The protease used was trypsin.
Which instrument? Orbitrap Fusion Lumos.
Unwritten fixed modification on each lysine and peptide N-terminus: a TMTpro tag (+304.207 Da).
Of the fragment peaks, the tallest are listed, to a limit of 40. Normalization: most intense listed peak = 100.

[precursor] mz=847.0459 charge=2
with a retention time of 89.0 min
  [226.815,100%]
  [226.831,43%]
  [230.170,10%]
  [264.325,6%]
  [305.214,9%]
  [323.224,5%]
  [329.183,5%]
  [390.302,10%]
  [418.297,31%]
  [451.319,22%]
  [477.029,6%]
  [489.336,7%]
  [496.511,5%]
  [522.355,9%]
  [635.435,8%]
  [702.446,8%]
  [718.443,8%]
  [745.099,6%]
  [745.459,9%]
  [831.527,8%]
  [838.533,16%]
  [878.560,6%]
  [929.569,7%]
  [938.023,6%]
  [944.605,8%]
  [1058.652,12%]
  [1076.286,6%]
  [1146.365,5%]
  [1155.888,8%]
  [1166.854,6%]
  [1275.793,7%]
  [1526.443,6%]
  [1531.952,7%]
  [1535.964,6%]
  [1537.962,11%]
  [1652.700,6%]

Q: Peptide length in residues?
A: Its length is 10 residues.

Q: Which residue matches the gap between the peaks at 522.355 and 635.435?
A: Observed difference: 113.080. Matching residue: leucine or isoleucine (L/I). Residue mass: 113.084.

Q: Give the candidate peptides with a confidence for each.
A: IAQTLLNLAK [99%]

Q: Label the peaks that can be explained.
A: y1 = 451.32, y2 = 522.36, y3 = 635.44, y9 = 1275.79, b1 = 418.30, b2 = 489.34, b4 = 718.44, b5 = 831.53, b6 = 944.61, b7 = 1058.65, a1 = 390.30, prec-NH3++ = 838.53, cleaved tag = 305.21

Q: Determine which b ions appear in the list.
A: b1, b2, b4, b5, b6 and b7.